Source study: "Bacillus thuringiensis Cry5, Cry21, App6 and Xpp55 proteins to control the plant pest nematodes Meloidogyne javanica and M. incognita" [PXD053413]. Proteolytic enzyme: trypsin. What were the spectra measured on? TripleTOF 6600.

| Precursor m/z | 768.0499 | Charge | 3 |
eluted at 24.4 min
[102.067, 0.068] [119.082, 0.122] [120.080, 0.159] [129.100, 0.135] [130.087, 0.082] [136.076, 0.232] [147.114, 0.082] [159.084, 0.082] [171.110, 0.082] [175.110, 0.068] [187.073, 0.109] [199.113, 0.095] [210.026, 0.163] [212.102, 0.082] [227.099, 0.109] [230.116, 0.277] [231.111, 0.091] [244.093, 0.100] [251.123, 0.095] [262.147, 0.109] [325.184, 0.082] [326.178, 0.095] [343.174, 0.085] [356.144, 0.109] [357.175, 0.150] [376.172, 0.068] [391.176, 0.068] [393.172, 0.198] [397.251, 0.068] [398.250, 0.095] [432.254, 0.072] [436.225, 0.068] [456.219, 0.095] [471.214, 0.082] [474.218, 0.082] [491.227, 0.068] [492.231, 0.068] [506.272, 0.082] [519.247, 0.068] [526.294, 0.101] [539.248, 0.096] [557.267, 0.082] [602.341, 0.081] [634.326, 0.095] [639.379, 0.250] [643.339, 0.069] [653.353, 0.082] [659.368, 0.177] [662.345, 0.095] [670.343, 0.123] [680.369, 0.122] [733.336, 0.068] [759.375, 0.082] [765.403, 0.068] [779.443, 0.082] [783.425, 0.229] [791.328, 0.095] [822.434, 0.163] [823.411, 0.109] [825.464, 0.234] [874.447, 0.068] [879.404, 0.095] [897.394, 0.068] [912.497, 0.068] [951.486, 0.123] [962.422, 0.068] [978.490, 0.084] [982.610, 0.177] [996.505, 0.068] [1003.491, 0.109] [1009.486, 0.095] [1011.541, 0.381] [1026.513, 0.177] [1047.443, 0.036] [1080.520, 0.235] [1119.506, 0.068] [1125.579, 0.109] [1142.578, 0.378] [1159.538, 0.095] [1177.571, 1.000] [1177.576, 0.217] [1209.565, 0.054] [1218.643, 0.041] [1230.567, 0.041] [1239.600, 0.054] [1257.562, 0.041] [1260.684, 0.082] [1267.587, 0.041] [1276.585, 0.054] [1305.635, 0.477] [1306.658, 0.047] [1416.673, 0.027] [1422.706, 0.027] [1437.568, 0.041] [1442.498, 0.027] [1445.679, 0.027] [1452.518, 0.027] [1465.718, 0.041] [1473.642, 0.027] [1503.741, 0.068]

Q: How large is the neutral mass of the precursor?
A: 2301.128 Da, where the mass equals 3 times (m/z − 1.00728).

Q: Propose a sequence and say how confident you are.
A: EAGELGLLGADVPEEYGGIGLDK
Est. probability: 0.99

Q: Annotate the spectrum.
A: 130.087 y1-NH3; 136.076 Imm-Y; 147.114 y1; 230.116 a3; 244.093 internal-GAD; 356.144 internal-PEE; 357.175 internal-GELG; 539.248 b6-H2O; 557.267 b6; 602.341 y6; 659.368 y7; 670.343 b7; 765.403 b8-H2O; 783.425 b8; 822.434 y8; 951.486 y9; 1026.513 b11; 1080.520 y10; 1125.579 b12; 1177.576 y11; 1445.679 y14-NH3

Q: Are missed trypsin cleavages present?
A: None present.

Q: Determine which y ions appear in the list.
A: y1, y6, y7, y8, y9, y10 and y11.